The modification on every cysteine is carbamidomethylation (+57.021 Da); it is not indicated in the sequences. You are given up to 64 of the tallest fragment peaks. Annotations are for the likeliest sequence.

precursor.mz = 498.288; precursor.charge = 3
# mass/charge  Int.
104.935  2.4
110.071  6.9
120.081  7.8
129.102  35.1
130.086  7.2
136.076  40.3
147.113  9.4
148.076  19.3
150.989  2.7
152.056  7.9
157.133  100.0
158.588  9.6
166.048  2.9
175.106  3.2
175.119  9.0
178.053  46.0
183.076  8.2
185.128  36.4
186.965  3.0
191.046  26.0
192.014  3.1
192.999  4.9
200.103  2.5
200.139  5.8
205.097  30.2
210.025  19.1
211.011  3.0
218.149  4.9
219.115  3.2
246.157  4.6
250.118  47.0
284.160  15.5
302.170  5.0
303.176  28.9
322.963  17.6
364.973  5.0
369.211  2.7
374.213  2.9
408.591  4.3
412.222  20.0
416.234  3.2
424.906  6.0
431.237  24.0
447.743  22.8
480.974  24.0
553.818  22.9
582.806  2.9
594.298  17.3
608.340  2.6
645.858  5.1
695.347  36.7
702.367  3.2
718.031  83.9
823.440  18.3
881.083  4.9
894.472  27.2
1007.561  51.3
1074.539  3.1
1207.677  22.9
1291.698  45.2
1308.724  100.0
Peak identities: 136.076 is imm. Y, 157.133 is a2, 175.119 is y1, 185.128 is b2, 200.103 is int GAA, 200.139 is int AK, 246.157 is y2, 284.160 is int TTV-H2O, 302.170 is int TTV, 369.211 is b4-H2O, 374.213 is y4, 412.222 is y8++, 431.237 is y5, 447.743 is y9++, 553.818 is y11++, 594.298 is y6, 645.858 is y13-H2O++, 695.347 is y7, 823.440 is y8, 894.472 is y9, 1007.561 is y10, 1207.677 is y12, 1291.698 is y13-NH3, 1308.724 is y13
Likeliest peptide: AITTVLAKTYGGAAR
Chance of being right: 99%
Chemical formula: C66H113N19O20
Calculated monoisotopic mass: 1491.8409 Da
Share of listed intensity explained: 56%
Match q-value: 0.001
From protein: Elongation factor Tu (tufA, P0A6N3)
Protein positions: 31-45
Protein's organism: Escherichia coli
Measured neutral mass: 1491.842 Da

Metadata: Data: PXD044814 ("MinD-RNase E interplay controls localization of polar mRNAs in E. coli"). Sampled organism(s): Escherichia coli. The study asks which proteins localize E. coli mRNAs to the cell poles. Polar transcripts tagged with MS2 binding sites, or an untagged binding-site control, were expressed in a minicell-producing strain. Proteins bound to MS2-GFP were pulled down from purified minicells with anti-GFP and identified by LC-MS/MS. Minicells purified and lysed; anti-GFP pull-down of MS2-GFP-bound mRNA-protein complexes; on-bead trypsin digestion, C18 stage tips; nano-UPLC (Easy-nLC1000) 240-min gradient on Q Exactive Plus, HCD; MaxQuant/Perseus analysis. Recorded for this sample: strain: chi1488 (minicell-producing); material: minicells (cell poles); extract: anti-GFP pull-down of MS2-GFP-bound RNA, on-bead tryptic digest. Peptides were generated by digestion with trypsin. Instrument | Q Exactive Plus. Note that fragments of known charge are reported as if singly charged.